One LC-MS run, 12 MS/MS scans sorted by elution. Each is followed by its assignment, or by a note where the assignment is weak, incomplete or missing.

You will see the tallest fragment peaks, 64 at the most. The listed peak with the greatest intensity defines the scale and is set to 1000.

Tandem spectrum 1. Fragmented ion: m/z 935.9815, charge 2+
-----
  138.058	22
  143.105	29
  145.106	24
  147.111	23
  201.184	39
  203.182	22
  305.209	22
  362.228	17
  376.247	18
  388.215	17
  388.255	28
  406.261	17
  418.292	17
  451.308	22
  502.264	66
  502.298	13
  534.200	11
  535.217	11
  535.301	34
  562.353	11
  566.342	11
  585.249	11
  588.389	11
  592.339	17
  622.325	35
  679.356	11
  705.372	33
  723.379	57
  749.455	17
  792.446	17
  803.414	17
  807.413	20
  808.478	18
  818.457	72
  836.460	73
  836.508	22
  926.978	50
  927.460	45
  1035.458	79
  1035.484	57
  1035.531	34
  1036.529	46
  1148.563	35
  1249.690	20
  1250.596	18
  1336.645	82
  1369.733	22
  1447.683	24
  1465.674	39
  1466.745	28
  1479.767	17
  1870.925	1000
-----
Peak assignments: y4 = 502.264, y9 = 1035.484, y10 = 1148.563, y12 = 1336.645, y13 = 1465.674, b1 = 406.261, b2 = 535.301, b3 = 622.325, b4 = 723.379, b5 = 836.460, y13-H2O = 1447.683, b4-H2O = 705.372, b5-H2O = 818.457, p-H2O++ = 926.978, p-NH3++ = 927.460, p = 1870.925, tag ion = 305.209
Ranking:
1. (+304.21)-TESTLPTGYDNVNR (prob. 0.90)
Explained intensity: 70%
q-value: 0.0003

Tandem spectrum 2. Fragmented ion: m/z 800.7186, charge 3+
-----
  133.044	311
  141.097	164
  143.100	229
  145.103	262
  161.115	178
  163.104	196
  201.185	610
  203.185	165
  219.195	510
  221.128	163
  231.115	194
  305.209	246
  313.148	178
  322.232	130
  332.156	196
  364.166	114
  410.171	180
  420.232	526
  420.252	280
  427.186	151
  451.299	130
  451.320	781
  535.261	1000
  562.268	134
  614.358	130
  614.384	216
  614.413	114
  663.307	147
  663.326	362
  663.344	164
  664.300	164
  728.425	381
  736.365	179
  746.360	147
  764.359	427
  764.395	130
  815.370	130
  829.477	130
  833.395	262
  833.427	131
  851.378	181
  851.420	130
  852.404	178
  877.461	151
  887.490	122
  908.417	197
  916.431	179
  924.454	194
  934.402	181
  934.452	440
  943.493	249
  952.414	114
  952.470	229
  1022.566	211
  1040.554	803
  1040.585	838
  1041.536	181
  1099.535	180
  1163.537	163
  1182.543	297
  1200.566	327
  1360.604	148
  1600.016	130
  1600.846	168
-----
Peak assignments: y1 = 451.320, y2 = 614.384, y3 = 728.425, y4 = 829.477, y7 = 1040.554, b1 = 420.232, b2 = 535.261, b3 = 663.326, b4 = 764.359, b5 = 851.420, b6 = 952.470, b7 = 1099.535, b8 = 1200.566, b9 = 1360.604, y7-H2O = 1022.566, y14-H2O++ = 924.454, b4-H2O = 746.360, b5-H2O = 833.395, b6-H2O = 934.452, b8-H2O = 1182.543, immonium C(cam) = 133.044
Ranking:
1. (+304.21)-DDQTSTFTC(+57.02)PGGTNYK(+304.21) (prob. 0.99)
Explained intensity: 46%
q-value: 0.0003
Source protein: Thaumatin-like protein (Ahy_A02g009890, A0A445EIQ1)

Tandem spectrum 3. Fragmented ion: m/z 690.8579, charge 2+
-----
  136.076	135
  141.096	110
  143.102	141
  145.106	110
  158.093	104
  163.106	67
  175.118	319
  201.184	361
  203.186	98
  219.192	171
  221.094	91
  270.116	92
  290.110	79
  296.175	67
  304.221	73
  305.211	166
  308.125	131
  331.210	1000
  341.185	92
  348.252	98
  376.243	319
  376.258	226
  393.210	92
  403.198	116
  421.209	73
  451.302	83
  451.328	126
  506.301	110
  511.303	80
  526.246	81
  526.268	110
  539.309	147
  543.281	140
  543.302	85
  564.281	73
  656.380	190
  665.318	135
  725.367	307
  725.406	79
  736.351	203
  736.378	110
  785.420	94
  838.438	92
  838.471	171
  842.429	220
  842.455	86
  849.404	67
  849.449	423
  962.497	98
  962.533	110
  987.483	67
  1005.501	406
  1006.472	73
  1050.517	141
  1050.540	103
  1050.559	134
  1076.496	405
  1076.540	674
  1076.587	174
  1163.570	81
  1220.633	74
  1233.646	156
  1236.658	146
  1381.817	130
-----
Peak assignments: y1 = 175.118, y3 = 331.210, y5 = 543.281, y6 = 656.380, y7 = 785.420, y7++ = 393.210, y8 = 842.429, y9 = 1005.501, b1 = 376.243, b2 = 539.309, b4 = 725.367, b5 = 838.471, b7 = 1050.540, y1-NH3 = 158.093, y5-NH3 = 526.268, y9-H2O = 987.483, a1 = 348.252, immonium Y = 136.076, tag ion = 305.211
Ranking:
1. (+304.21)-AYGELPDGVR (prob. 0.99)
Explained intensity: 40%
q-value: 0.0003
Source protein: Eukaryotic translation initiation factor 4C (Ahy_B02g057475, A0A445ABZ4)

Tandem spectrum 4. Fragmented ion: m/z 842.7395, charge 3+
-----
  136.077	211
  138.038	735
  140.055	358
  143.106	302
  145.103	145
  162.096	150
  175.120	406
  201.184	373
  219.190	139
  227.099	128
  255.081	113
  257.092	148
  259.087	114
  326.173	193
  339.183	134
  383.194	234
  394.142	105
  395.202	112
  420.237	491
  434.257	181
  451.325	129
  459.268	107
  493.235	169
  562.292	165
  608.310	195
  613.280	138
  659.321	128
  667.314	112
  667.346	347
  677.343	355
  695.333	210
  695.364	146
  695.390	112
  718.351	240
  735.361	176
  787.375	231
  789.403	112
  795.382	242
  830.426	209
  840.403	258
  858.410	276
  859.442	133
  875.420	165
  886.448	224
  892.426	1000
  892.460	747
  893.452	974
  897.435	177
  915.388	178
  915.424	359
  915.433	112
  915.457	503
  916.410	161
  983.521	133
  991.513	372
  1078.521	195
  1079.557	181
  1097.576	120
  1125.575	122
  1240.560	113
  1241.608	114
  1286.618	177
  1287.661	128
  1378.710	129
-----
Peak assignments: y1 = 175.120, y6 = 892.426, y10++ = 695.364, b3 = 677.343
Ranking:
1. (+304.21)-WGEHWHIERVWDERMR (prob. 0.55)
2. something else (prob. 0.45)

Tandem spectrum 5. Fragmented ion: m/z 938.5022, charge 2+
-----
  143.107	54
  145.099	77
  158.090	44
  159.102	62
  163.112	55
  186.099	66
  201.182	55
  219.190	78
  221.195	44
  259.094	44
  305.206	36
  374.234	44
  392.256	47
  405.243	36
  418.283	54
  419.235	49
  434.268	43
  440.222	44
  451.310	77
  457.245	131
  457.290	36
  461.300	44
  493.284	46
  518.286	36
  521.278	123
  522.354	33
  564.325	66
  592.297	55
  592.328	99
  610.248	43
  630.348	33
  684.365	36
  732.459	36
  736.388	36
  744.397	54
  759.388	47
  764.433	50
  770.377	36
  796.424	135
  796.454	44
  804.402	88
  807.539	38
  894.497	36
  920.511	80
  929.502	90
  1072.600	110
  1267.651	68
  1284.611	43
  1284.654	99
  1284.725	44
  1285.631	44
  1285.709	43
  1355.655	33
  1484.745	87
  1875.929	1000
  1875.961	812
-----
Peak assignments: y5 = 457.245, y8 = 796.424, y10 = 1072.600, y12 = 1284.654, y14 = 1484.745, b2 = 521.278, b3 = 592.328, b5 = 804.402, y1-NH3 = 158.090, y5-NH3 = 440.222, y12-NH3 = 1267.651, a2 = 493.284, a3 = 564.325, p-H2O++ = 929.502, p = 1875.961
Ranking:
1. (+304.21)-SEAPDYLPLEGGPAR (prob. 0.90)
Explained intensity: 41%
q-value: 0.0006

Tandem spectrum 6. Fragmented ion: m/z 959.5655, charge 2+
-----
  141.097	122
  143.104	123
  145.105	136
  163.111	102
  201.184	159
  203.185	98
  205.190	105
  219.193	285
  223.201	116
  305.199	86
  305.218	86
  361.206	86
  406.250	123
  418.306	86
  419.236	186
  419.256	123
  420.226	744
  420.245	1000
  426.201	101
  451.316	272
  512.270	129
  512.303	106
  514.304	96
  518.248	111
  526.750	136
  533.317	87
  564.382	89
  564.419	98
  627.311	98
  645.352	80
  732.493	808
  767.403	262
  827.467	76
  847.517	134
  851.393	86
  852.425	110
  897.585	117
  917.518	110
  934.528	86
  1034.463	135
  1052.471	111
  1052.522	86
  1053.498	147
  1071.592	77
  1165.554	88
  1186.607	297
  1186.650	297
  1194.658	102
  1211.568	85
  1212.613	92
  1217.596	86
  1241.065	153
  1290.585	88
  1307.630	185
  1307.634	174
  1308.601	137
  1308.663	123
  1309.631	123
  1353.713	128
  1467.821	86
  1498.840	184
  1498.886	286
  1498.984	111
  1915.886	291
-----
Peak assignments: y1 = 451.316, y4 = 732.493, y5 = 847.517, y11 = 1498.886, b1 = 420.245, b3 = 645.352, b7 = 1071.592, b8 = 1186.607, b11 = 1467.821, internal PQAE = 426.201
Ranking:
1. (+304.21)-DPQAELLDPALK(+304.21) (prob. 0.85)
2. (+304.21)-DPQAELIDPAIK(+304.21) (prob. 0.05)
Explained intensity: 30%

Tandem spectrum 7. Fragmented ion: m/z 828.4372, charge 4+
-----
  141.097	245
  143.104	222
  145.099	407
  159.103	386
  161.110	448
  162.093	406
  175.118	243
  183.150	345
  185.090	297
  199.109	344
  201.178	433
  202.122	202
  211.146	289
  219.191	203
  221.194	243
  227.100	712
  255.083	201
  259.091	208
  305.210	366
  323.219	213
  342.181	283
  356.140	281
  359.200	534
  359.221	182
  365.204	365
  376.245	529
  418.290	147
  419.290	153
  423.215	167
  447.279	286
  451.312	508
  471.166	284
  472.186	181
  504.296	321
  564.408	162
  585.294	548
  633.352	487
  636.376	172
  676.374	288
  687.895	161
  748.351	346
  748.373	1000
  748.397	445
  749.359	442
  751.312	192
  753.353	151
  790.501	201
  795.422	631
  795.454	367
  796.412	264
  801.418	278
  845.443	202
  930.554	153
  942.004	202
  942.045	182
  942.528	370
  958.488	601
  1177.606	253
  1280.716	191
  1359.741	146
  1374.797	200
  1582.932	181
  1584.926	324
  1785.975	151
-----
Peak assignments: y1 = 175.118, y3 = 359.200, y5 = 585.294, y7 = 795.422, y9 = 1374.797, y9++ = 687.895, y11 = 1584.926, y13 = 1785.975, y14++ = 942.045, b1 = 376.245, b2 = 447.279, b3 = 504.296, b4 = 633.352, b5 = 748.373, b6 = 845.443, b7 = 958.488, y3-NH3 = 342.181, a2 = 419.290, internal PEE = 356.140, internal PEED = 471.166, tag ion = 305.210
Ranking:
1. (+304.21)-AAGEDPLPEEDPSNPIFK(+304.21)PLPEPSR (prob. 0.99)
Explained intensity: 39%
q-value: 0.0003
Source protein: Eukaryotic translation initiation factor 3 subunit H (Ahy_Scaffold8g108563, A0A444WNH7)

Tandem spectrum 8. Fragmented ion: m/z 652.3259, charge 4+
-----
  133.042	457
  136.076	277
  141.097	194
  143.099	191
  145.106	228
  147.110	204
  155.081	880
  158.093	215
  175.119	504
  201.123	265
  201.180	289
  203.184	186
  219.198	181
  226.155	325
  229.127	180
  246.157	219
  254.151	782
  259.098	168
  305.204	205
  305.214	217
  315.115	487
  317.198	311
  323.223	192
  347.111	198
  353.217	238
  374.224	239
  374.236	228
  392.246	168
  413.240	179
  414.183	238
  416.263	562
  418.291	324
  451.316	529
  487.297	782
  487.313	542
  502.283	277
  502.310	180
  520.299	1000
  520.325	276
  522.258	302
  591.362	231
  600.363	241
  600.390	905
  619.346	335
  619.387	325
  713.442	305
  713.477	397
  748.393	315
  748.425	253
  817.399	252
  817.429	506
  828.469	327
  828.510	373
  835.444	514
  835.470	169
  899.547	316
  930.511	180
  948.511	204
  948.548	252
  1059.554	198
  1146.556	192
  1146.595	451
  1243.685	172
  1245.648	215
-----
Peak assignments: y1 = 175.119, y2 = 246.157, y3 = 317.198, y4 = 416.263, y5 = 487.297, y6 = 600.390, y7 = 713.477, y8 = 828.510, y9 = 899.547, y10 = 1059.554, y11 = 1146.595, y12 = 1245.648, b1 = 392.246, b2 = 520.299, b4 = 748.425, b5 = 835.444, b6 = 948.548, y1-NH3 = 158.093, y2-NH3 = 229.127, b2-H2O = 502.283, b5-H2O = 817.429, b6-H2O = 930.511, internal PG = 155.081, internal SL = 201.123, internal PGV = 254.151, internal C(+57.02)PG = 315.115, internal PGVV = 353.217, internal ADIL = 413.240, internal C(+57.02)PGV = 414.183, immonium C(cam) = 133.042, tag ion = 305.214
Ranking:
1. (+304.21)-SQVESLC(+57.02)PGVVSC(+57.02)ADILAVAAR (prob. 0.99)
Explained intensity: 59%
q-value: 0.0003

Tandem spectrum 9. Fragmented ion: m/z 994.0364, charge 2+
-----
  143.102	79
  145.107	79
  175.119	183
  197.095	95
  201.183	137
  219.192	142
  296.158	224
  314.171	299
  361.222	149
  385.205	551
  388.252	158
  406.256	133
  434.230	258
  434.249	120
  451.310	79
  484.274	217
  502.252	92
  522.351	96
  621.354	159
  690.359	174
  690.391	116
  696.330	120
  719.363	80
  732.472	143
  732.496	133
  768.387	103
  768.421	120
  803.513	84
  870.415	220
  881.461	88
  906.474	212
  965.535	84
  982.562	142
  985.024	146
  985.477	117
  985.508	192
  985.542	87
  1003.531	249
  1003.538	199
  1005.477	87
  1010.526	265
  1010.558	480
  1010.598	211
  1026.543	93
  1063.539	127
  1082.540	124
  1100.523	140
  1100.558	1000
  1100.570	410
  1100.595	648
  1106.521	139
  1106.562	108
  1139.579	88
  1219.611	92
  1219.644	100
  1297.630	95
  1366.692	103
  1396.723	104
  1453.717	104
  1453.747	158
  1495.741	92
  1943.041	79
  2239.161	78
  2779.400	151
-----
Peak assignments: y1 = 175.119, y3 = 361.222, y6 = 690.391, y9 = 1106.562, y10 = 1219.644, y11 = 1366.692, y12 = 1453.747, b1 = 406.256, b3 = 621.354, b4 = 768.421, b6 = 982.562, b6-NH3 = 965.535, p-H2O++ = 985.024, p-NH3++ = 985.508
Ranking:
1. (+304.21)-TQSFLTWESLESVR (prob. 0.99)
Explained intensity: 17%
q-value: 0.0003

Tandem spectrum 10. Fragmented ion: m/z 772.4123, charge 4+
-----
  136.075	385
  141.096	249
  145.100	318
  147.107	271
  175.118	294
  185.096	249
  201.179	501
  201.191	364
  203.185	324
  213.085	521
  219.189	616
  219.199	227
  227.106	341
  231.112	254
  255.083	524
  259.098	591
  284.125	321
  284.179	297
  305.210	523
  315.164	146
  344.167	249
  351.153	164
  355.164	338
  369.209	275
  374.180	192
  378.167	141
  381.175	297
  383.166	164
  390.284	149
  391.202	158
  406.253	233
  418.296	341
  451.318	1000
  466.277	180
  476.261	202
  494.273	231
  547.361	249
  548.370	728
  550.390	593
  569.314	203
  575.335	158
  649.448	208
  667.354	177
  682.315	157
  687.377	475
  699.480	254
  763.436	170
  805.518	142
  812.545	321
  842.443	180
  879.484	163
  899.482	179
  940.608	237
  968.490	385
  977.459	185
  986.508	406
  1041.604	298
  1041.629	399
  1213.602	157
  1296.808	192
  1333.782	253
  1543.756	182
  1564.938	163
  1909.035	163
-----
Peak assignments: y1 = 451.318, y2 = 548.370, y7 = 1041.629, b1 = 406.253, b2 = 569.314, b5 = 842.443, b6 = 899.482, b7 = 986.508, b7-H2O = 968.490, internal PEG = 284.125, internal PPEG = 381.175, immonium Y = 136.075, tag ion = 305.210
Ranking:
1. (+304.21)-TYTATGSPEFQLFNAIPPEGIPK(+304.21) (prob. 0.90)
Explained intensity: 28%
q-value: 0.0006

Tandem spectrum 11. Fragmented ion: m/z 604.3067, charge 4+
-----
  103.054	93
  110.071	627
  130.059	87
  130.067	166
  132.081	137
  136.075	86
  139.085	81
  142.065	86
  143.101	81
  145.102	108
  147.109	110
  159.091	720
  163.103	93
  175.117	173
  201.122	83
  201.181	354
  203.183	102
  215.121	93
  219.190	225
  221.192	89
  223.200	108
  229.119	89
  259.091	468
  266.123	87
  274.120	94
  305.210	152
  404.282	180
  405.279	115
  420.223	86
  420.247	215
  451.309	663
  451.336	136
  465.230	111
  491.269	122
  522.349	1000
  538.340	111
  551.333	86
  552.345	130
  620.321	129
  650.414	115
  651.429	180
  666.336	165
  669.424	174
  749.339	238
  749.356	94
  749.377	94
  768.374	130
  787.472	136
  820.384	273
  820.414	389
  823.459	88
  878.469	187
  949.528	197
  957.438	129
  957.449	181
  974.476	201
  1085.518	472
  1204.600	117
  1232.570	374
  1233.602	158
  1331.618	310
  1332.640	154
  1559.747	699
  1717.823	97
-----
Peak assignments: y1 = 451.309, y2 = 522.349, y3 = 669.424, b1 = 420.247, b2 = 491.269, b3 = 620.321, b4 = 749.356, b5 = 820.384, b6 = 957.449, b7 = 1085.518, b8 = 1232.570, b9 = 1331.618, b9++ = 666.336, b11 = 1559.747, internal EE = 259.091, internal HQ = 266.123, immonium H = 110.071, immonium W = 159.091, tag ion = 305.210
Ranking:
1. (+304.21)-DAEEAHQFVLDWFAK(+304.21) (prob. 0.99)
Explained intensity: 53%
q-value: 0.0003

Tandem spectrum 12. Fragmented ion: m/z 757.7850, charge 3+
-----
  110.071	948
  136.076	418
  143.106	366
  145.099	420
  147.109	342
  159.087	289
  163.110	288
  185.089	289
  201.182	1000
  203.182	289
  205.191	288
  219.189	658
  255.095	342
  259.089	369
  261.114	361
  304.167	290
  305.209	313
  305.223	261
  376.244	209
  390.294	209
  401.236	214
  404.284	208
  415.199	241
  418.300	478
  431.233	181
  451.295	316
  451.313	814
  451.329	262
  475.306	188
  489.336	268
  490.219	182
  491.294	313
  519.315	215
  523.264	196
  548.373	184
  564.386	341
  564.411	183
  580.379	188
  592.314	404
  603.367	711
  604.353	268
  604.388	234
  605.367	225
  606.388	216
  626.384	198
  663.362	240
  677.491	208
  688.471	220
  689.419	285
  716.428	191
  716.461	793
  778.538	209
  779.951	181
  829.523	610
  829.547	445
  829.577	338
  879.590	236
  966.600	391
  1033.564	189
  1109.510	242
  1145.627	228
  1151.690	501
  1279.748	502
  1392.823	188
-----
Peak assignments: y1 = 451.313, y2 = 564.411, y3 = 677.491, y4 = 778.538, y5 = 879.590, b1 = 418.300, b2 = 489.336, b3 = 603.367, b4 = 716.461, b5 = 829.547, b6 = 966.600, b7++ = 519.315, b8 = 1151.690, b9 = 1279.748, b10 = 1392.823, a1 = 390.294, a4 = 688.471, immonium H = 110.071
Ranking:
1. (+304.21)-LANILHANQLTTLLK(+304.21) (prob. 0.99)
Explained intensity: 35%
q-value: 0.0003
Source protein: Short-chain dehydrogenase TIC 32 (Ahy_A09g042502, A0A445BG39)

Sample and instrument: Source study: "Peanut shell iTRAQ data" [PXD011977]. The sample derives from Arachis hypogaea. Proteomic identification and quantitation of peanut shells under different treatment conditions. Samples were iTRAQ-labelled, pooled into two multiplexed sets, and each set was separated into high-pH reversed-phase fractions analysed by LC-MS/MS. Conditions of this sample: run type: fraction series; material: shell; extract: high-pH reversed-phase peptide fraction; itraq channels: mixed treatment conditions. Digestion enzyme: trypsin. MS/MS acquired on TripleTOF 5600.